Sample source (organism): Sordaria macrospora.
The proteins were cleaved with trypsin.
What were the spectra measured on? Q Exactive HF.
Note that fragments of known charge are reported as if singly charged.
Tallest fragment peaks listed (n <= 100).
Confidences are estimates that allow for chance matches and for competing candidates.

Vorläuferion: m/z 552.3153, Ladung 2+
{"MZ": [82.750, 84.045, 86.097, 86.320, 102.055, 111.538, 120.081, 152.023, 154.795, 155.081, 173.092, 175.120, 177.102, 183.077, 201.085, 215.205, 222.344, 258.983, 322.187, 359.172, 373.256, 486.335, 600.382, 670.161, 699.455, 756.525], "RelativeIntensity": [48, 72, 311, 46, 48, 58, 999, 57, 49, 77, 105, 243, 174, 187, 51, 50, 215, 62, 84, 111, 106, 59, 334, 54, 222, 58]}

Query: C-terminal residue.
R = arginine.

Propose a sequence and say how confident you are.
EAGFVNIVVR
Estimated probability: 0.99

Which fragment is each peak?
y1 +R: 175.120
y3 +VV: 373.256
y4 +I: 486.335
y5 +N: 600.382
y6 +V: 699.455
b2 +EA: 201.085
b2-H2O: 183.077
a1: 102.055
a2: 173.092
E-H2O immonium: 84.045
L/I immonium: 86.097
F immonium: 120.081

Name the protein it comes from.
S-adenosyl-L-methionine-dependent methyltransferase (SMACR_12883, A0A8S8ZAW5), residues 199 to 208.

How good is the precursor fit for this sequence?
Calculated m/z: 552.3140; error: +2.3 ppm.